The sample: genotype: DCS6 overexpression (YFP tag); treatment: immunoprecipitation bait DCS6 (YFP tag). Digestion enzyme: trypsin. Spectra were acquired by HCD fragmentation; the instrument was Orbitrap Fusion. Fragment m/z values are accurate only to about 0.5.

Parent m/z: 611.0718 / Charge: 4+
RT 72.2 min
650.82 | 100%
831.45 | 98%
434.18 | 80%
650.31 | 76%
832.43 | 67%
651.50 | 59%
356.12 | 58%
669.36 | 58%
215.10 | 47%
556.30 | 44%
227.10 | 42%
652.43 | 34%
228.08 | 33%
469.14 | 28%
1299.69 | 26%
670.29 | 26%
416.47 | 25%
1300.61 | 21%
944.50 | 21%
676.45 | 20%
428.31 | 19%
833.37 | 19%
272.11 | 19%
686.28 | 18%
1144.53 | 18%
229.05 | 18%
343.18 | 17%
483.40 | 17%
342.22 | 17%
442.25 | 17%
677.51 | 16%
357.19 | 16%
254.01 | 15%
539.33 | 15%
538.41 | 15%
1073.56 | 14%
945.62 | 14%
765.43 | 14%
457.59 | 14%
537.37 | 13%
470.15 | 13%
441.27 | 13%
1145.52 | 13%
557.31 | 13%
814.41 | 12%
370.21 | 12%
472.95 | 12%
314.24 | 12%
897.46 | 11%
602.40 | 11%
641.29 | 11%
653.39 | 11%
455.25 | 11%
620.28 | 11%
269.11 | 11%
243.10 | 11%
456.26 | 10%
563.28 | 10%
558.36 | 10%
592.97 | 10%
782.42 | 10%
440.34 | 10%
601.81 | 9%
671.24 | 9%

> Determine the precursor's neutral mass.
Taking the proton mass 1.00728 off the m/z and then multiplying by 4 gives 2440.258 Da.

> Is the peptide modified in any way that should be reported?
Negative.

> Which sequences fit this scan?
1) TLVQNLLDSSAPEELPNHLTLH [high, 99%]

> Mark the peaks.
650.82 (y11²⁺); 831.45 (y7); 434.18 (y11³⁺); 832.43 (y7 13C); 669.36 (b6); 215.10 (b2); 556.30 (b5); 1299.69 (y11); 670.29 (b6 13C); 1300.61 (y11 13C); 944.50 (y8); 483.40 (y4); 442.25 (b4); 1073.56 (y9); 945.62 (y8 13C); 765.43 (b7-NH3); 537.37 (y9²⁺); 557.31 (b5 13C); 814.41 (y7-NH3); 370.21 (y3); 472.95 (y8²⁺); 314.24 (b3); 897.46 (b8); 641.29 (y11-H2O²⁺ or a6); 620.28 (y5 or b12²⁺); 269.11 (y2); 782.42 (b7); 601.81 (y10²⁺)

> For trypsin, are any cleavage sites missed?
No missed sites.

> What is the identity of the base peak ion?
The ion at m/z 650.82 is y11²⁺, corresponding to the last 11 residues (PEELPNHLTLH), charge 2+.

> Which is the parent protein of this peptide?
Small ribosomal subunit protein uS4c (rps4, P56799), residues 146 to 167.

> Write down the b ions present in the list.
b2, b3, b4, b5, b6, b7 and b8.